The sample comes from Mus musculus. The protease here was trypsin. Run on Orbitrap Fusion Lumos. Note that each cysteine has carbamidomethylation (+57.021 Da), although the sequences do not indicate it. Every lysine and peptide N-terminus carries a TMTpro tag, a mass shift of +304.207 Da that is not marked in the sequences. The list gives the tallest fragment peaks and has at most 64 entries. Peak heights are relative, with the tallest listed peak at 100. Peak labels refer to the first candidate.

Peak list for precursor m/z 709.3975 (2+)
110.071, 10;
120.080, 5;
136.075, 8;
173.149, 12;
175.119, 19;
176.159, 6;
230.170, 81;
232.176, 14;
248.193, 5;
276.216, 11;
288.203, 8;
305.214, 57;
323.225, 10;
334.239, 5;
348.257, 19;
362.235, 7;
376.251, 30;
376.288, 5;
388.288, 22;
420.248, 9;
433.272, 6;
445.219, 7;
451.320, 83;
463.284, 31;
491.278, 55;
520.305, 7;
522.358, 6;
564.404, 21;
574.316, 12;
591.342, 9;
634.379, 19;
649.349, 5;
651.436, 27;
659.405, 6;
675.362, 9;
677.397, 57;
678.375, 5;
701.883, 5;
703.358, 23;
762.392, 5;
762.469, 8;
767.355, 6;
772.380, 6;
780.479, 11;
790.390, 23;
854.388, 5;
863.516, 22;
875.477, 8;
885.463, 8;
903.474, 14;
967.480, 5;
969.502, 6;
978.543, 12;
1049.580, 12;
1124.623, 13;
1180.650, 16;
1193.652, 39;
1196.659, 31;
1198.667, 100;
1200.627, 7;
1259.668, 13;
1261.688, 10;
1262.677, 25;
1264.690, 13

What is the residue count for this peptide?
7 residues in total.

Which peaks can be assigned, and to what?
intact tag = 305.214, a1 = 348.257, b1 = 376.251, y1 = 451.320, a2 = 463.284, b2 = 491.278, y2 = 564.404, b3-CH4SO = 574.316, y3 = 651.436, precursor-CH4SO²⁺ = 677.397, b4-CH4SO = 703.358, y4-H2O = 762.469, b4 = 767.355, y4 = 780.479, b5-CH4SO = 790.390, b5 = 854.388, y5-CH4SO = 863.516, b6-CH4SO = 903.474, b6 = 967.480, y6-CH4SO = 978.543

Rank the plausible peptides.
ADM(+15.99)ESLK, very strong, 99%

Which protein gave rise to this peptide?
Matrilin-3 (Matn3, O35701), residues 220 to 226.